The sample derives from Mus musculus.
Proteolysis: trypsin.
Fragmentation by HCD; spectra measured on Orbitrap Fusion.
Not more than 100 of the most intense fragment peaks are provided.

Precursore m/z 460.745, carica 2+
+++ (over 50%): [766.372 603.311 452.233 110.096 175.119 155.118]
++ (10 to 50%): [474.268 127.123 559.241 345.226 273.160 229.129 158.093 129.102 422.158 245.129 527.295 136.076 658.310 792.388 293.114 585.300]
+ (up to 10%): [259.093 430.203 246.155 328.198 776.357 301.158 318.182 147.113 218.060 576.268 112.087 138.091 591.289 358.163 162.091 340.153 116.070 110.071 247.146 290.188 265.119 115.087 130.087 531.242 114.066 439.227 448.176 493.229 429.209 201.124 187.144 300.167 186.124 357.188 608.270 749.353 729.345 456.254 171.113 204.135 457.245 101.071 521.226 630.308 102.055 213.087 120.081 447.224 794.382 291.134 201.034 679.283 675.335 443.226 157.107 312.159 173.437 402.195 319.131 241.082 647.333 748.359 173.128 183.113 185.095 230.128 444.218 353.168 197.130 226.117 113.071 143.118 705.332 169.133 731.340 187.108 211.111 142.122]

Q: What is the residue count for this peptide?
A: Residues: 7.

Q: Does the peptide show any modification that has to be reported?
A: Yes; an acetaldehyde adduct on the N-terminus.

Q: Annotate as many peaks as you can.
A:
175.119	y1
246.155	y2
345.226	y3
474.268	y4
603.311	y5
766.372	y6
155.118	b1
318.182	b2
447.224	b3
576.268	b4
675.335	b5
157.107	y1-H2O
158.093	y1-NH3
229.129	y2-NH3
328.198	y3-NH3
456.254	y4-H2O
457.245	y4-NH3
585.300	y5-H2O
748.359	y6-H2O
749.353	y6-NH3
301.158	b2-NH3
429.209	b3-H2O
559.241	b4-NH3
658.310	b5-NH3
729.345	b6-NH3
127.123	a1
290.188	a2
452.233	parent-NH3²⁺
143.118	VA-CO internal
171.113	VA internal
241.082	EE-H2O internal
259.093	EE internal
265.119	YE-CO internal
293.114	YE internal
340.153	EEV-H2O internal
358.163	EEV internal
422.158	YEE internal
521.226	YEEV internal
102.055	imm(E)
112.087	imm(R-NH3)
136.076	imm(Y)

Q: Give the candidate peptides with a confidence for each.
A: (+26.02)-KYEEVAR
Match confidence: 0.90